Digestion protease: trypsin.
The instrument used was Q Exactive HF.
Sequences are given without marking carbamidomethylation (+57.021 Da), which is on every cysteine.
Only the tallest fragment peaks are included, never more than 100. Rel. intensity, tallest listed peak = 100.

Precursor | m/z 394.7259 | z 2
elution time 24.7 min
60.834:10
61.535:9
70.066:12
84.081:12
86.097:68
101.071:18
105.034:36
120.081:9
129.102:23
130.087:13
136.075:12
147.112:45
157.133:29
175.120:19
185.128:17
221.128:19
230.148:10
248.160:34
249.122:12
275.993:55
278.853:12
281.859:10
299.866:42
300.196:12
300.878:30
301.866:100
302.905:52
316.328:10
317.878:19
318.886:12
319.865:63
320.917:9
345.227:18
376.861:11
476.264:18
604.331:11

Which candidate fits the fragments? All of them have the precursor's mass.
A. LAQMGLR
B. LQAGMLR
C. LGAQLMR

The answer is A.

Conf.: fairly confident
Assignments:
| m/z | ion |
|---|---|
| 86.097 | imm(L/I) |
| 101.071 | imm(Q) |
| 157.133 | a2 |
| 175.120 | y1 |
| 185.128 | b2 |
| 345.227 | y3 |
| 476.264 | y4 |
| 604.331 | y5 |